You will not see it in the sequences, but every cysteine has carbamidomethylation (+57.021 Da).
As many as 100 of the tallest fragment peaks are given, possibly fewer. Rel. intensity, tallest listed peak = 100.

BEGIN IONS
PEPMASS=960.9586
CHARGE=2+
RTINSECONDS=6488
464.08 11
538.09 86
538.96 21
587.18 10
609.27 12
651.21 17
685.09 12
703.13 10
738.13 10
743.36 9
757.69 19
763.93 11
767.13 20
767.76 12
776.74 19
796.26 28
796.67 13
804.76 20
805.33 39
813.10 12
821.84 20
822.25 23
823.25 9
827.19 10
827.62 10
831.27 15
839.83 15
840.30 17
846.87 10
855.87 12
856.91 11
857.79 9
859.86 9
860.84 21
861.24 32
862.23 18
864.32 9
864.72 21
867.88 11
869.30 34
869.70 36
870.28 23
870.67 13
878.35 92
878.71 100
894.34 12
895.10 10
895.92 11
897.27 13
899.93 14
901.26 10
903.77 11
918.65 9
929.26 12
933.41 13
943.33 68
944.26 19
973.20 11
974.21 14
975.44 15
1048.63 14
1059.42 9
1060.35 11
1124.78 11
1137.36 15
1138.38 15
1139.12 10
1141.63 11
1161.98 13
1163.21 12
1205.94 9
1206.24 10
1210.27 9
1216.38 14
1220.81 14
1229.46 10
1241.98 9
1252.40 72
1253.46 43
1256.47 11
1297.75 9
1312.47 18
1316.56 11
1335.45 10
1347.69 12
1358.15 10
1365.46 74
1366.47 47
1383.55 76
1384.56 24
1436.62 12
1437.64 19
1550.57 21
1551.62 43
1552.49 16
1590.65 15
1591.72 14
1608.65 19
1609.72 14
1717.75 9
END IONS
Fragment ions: y5+ 538.09 | y6+ 609.27 | y8+ 861.24 | y9+ 974.21 | y10+ 1137.36 | y11+ 1252.40 | y12+ 1365.46 | y13+ 1436.62 | y14+ 1550.57 | y15++ 839.83 | b9+ 1060.35 | b11+ 1312.47 | b12+ 1383.55 | b14+ 1551.62 | b15+ 1608.65 | b16++ 878.35 | b6-H2O+ 651.21 | b8-H2O+ 929.26 | b15-H2O+ 1590.65 | y5+ isotope 538.96 | y8+ isotope 862.23 | y11+ isotope 1253.46 | y12+ isotope 1366.47 | b12+ isotope 1384.56 | b14+ isotope 1552.49 | b15-H2O+ isotope 1591.72 | b15+ isotope 1609.72
Sequences that fit:
  ELQNAIDYLDHAPAGFF - high, 99%
PTMs: none
Formula: C89H125N21O27
Calculated mass: 1919.9054 Da
Cleavages seen: 13 of 16
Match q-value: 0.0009
Peptide ends: one end was not made by the enzyme
Stretches of unproven order: E1-L2, D10-H11, P13-A14

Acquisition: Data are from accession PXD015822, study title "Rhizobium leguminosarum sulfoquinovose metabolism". The sample analysed here came from Rhizobium cf. leguminosarum. Experimental condition: material: whole cell lysate; treatment: sulfoquinovose. Peptides were generated by digestion with trypsin. Instrument = LTQ Orbitrap Elite; fragmentation = CID. Low-resolution MS/MS; allow 0.5 m/z on fragment masses.